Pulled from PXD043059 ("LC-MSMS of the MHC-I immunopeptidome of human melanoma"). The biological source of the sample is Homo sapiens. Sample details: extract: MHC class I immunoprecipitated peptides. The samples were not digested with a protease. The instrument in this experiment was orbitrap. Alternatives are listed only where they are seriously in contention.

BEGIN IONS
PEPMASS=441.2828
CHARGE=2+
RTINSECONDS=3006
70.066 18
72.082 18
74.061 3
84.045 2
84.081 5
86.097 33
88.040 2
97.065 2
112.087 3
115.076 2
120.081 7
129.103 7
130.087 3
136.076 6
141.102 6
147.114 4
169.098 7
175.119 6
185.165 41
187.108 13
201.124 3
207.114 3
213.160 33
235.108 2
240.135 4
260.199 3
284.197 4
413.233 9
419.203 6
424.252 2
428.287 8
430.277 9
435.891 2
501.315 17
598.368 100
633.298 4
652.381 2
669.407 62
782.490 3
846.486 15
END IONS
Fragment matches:
y1 +R: 175.119
y4 +AIA: 430.277
y5 +A: 501.315
y6 +P: 598.368
y7 +A: 669.407
y8 +I: 782.490
b2 +VI: 213.160
b3 +A: 284.197
y7-17: 652.381
a2: 185.165
internal AP-28: 141.102
internal AP: 169.098
internal APA: 240.135
imm(P): 70.066
imm(V): 72.082
imm(L/I): 86.097
imm(R-17): 112.087
Peptide call: VIAPAAIAR
Est. probability: 99%
Mods: none | Molecular formula: C40H72N12O10 | Error: +1.8 ppm | Explained intensity: 76% | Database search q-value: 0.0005 | Protein match: MLX-interacting protein (MLXIP, Q9HAP2) | Taxon: Homo sapiens | Measured neutral mass: 880.551 Da